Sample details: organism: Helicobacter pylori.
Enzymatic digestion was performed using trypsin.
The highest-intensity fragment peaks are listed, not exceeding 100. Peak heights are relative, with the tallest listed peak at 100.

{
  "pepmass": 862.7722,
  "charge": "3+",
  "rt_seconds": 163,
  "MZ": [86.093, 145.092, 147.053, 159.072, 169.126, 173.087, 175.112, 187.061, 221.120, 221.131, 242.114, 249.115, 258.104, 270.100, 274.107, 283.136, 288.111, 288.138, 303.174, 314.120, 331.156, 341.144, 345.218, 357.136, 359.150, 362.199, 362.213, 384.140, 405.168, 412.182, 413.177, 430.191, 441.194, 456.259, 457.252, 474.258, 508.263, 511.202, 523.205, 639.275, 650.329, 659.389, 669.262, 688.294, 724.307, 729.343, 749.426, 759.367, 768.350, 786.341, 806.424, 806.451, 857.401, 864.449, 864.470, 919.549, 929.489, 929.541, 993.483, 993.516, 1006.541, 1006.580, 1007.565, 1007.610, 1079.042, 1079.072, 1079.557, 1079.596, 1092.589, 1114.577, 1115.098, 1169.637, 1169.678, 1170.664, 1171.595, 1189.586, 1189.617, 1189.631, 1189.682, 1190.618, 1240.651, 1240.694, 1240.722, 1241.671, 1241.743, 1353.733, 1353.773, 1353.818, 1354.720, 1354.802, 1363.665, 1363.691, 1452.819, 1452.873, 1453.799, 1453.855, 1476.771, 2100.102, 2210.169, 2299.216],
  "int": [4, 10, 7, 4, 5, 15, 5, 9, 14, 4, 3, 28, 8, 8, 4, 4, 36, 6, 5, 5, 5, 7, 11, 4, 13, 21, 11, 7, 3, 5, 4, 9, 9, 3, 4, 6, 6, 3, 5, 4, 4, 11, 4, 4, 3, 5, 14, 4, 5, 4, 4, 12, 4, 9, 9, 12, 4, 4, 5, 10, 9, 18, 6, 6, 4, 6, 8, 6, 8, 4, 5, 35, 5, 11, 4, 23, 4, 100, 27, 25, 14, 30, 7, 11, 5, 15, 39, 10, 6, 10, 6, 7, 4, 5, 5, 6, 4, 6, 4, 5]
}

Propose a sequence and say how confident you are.
TADAAGDGTTTATVLAYSIFK(+57.02)EGLR
How sure: fairly confident
Also possible: -

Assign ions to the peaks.
a2 145.092 | b2 173.087 | y1 175.112 | ADA internal 258.104 | b3-H2O 270.100 | DGT internal 274.107 | b3 288.111 | a4 331.156 | b4-H2O 341.144 | y3 345.218 | b4 359.150 | b5-H2O 412.182 | b5 430.191 | y4-H2O 456.259 | y4-NH3 457.252 | y4 474.258 | y5 659.389 | y6 806.451 | y7 919.549 | y8 1006.580 | y20++ 1079.072 | y20++ isotope 1079.557 | y21++ 1114.577 | y9 1169.637 | y10 1240.651 | y10 isotope 1241.671 | y11 1353.733 | y11 isotope 1354.720 | y12 1452.819 | y12 isotope 1453.799 | y19 2100.102 | y21-H2O 2210.169 | y22 2299.216

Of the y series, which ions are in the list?
y1, y3, y4, y5, y6, y7, y8, y9, y10, y11, y12, y19, y20, y21 and y22.